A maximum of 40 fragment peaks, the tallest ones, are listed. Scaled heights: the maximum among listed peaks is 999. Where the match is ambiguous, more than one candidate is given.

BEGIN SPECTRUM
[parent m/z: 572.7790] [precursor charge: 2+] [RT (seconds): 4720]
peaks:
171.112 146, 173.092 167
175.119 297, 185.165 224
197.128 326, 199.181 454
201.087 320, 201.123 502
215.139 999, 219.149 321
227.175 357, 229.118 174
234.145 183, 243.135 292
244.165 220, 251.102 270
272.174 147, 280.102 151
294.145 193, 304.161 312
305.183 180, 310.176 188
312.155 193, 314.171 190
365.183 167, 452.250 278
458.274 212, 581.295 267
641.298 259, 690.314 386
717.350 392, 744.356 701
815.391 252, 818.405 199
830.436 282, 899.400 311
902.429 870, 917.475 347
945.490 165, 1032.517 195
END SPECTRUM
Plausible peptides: {"ELSAYEFASK": "near certain"}
Calculated monoisotopic mass: 1143.5448 Da
Intensity explained: 35%
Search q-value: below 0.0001
Protein: Cysteine--tRNA ligase (cysS, O67163)
Assignments: 215.139 a2 | 902.429 y8 | 744.356 y6 | 243.135 b2 | 452.250 y4 | 581.295 y5 | 815.391 y7 | 312.155 b3-H2O | 234.145 y2 | 305.183 y3

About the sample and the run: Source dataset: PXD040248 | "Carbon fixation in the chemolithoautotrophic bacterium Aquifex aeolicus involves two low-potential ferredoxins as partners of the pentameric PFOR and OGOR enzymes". Organism of origin: Aquifex aeolicus. Conditions of this sample: strain: VF5; material: cells; medium: SME mineral medium with thiosulfate under H2/CO2; time: late exponential phase; extract: total protein extract (5% SDS), S-Trap digestion. For digestion, trypsin was used. The fragmentation method was HCD, and the measurements were made on Q Exactive.